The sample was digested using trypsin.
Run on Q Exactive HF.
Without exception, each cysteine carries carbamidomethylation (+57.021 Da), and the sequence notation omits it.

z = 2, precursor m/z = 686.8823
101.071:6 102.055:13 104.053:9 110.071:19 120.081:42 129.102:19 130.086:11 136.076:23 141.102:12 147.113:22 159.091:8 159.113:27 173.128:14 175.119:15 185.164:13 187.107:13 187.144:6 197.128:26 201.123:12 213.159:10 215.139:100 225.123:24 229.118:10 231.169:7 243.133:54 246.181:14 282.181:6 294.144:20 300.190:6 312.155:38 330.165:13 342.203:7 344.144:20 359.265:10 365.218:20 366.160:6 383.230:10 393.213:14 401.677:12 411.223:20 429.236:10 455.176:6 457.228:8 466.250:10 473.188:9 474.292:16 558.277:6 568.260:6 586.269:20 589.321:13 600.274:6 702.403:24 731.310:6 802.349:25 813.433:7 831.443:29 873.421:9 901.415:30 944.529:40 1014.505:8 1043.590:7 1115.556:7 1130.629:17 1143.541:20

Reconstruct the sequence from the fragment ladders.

Converting the precursor at m/z 686.8823 (2+) to neutral mass gives 1371.750 Da.

y series, C-terminal residue first, counted from water plus a proton (19.018):
y1 147.113: +128.095 = K
y2 246.181: +99.068 = V
y3 359.265: +113.084 = L/I
y4 474.292: +115.027 = D
y5 589.321: +115.029 = possibly D
y6 702.403: +113.082 = L/I
y7 831.443: +129.040 = E
y8 944.529: +113.086 = L/I
y9 1043.590: +99.061 = V
y10 1130.629: +87.039 = S
End of the y ladder to MH+: 242.13 = tentatively E + L/I, or K + N, order unknown

From the N-terminus, the b series, with one proton (1.007) as its origin:
b2 243.133: +242.126 = tentatively E + L/I, or K + N, order unknown
b3 330.165: +87.032 = S
b4 429.236: +99.071 = V
b(n) 1014.505: +585.269 = an unassigned stretch
The gap from the last b ion to the whole peptide (MH+, less water) is 340.24, which corresponds to an unassigned stretch

So far the sequence reads (242.126 Da)SVLEL(115.029 Da)DLVK, with masses in place of the unread parts. Read L as L or I.

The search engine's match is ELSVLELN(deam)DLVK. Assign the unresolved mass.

The gap of 242.126 is EL, calculated 242.127.
The gap of 115.029 is N(deam), calculated 115.027.
Peptide mass: 1371.750 Da (calculated).

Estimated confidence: very high, 99%
Peak labels:
147.113 y1
246.181 y2
359.265 y3
474.292 y4
589.321 y5
702.403 y6
831.443 y7
944.529 y8
1043.590 y9
1130.629 y10
243.133 b2
330.165 b3
429.236 b4
1014.505 b9
129.102 y1-H2O
130.086 y1-NH3
813.433 y7-H2O
225.123 b2-H2O
312.155 b3-H2O
411.223 b4-H2O
102.055 a1
215.139 a2
159.113 internal SV-CO
173.128 internal LS-CO
185.164 internal VL-CO
187.107 internal SV
201.123 internal LS
213.159 internal VL
229.118 internal LN(deam)
282.181 internal LSV-H2O
300.190 internal LSV
342.203 internal VLE
344.144 internal LN(deam)D
457.228 internal LN(deam)DL
473.188 internal ELN(deam)D